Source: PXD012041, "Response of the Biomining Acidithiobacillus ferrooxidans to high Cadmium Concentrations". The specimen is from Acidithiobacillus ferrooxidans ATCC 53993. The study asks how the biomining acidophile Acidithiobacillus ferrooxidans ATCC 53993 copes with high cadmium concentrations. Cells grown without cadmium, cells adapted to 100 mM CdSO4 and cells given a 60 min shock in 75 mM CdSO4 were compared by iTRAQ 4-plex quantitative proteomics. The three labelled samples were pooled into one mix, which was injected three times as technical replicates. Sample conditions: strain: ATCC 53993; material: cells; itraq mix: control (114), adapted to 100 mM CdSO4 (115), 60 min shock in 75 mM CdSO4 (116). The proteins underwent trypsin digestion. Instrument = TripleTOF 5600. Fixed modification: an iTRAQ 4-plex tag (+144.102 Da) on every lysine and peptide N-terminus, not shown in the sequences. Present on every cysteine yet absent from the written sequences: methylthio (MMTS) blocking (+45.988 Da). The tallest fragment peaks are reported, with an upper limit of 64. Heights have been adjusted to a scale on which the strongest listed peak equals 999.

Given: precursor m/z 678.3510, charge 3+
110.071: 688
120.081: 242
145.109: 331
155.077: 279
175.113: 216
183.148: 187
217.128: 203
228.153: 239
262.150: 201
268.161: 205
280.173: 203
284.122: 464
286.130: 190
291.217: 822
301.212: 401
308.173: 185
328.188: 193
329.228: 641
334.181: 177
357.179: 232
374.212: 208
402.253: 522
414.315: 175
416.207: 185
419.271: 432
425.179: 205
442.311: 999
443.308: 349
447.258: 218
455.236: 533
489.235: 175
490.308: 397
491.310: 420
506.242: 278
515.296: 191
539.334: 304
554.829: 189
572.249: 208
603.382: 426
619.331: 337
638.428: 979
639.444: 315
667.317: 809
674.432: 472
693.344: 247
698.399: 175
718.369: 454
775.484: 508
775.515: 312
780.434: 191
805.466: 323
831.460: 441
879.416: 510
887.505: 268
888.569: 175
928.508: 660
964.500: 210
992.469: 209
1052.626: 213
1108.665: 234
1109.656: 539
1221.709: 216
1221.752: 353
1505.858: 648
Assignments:
mz,ion
262.150,y2+ +SR
718.369,y6+
831.460,y7+ +L
928.508,y8+ +P
308.173,b1+ +Y
455.236,b2+ +F
667.317,b4+ +PD
879.416,b6+ +PD
992.469,b7+ +L
280.173,a1+
120.081,imm F
145.109,intact tag
Top candidate: YFPDPDLLPLVLDESR
Reliability: 99%
Modifications: only the fixed ones
Elemental formula: C92[13C]3H145N20[15N]O28
Precursor error: -16.1 ppm
Precursor neutral mass: 2032.031 Da
Stretches of unproven order: P3-D4, P5-D6, V11-E14, S15-R16
Probably co-isolated: AIIPVHLYGLPADMPGIMALAQK [z=4] - b2+ 329.228, y2+ 419.271, b3+ 442.311, y3+ 490.308, y5+ 674.432, y6+ 805.466, b7+ 888.569, b9+ 1108.665